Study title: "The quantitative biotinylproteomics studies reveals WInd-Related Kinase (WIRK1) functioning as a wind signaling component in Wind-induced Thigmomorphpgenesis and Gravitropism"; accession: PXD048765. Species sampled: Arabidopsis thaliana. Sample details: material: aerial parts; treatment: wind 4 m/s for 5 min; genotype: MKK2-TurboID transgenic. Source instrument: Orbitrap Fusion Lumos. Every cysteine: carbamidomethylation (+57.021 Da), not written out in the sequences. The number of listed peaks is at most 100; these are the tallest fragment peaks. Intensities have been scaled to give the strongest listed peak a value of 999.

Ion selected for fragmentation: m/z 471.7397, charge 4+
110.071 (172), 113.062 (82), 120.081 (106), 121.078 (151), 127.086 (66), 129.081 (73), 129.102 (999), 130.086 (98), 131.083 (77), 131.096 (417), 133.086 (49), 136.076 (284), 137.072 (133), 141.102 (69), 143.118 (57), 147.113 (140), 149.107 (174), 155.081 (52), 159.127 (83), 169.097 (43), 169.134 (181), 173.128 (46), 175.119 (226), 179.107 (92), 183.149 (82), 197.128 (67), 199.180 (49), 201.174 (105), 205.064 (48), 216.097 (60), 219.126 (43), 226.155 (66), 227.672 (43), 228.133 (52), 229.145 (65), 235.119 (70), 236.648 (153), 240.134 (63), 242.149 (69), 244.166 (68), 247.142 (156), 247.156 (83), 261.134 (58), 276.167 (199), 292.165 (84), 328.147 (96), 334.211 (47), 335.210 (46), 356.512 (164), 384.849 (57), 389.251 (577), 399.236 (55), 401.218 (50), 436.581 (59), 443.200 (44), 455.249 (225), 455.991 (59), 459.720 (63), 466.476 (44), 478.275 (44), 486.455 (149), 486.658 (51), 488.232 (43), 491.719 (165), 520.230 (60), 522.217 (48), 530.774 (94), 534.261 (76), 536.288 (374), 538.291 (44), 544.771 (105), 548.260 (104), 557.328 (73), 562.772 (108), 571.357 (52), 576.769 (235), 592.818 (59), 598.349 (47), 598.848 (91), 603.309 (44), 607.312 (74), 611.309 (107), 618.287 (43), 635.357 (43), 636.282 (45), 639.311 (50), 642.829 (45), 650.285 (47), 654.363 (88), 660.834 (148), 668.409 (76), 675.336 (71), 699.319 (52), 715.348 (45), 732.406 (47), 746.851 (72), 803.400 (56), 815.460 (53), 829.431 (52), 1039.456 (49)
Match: YKDDQKGM(ox)IGPVM(ox)ITR
Match confidence: 99%
Chemical formula: C80H134N22O26S2
Calculated mass: 1882.9281 Da
Precursor mass error: +0.8 ppm
Intensity explained: 26%
Protein: Myrosinase 1 (TGG1, P37702)
Observed mass: 1882.930 Da
Order not shown by the fragments: Y1-K2, K6-M8
Peak assignments:
175.119 → y1+ +R
276.167 → y2+ +T
389.251 → y3+ +I
536.288 → y4+ +M(ox)
635.357 → y5+ +V
732.406 → y6+ +P
292.165 → b2+ +YK
522.217 → b4+ +DD
650.285 → b5+ +Q
491.719 → b8++ +KGM(ox)
328.147 → b8+++
548.260 → b9++ +I
576.769 → b10++ +G
384.849 → b10+++
571.357 → y5-CH4SO+
668.409 → y6-CH4SO+
136.076 → Imm-Y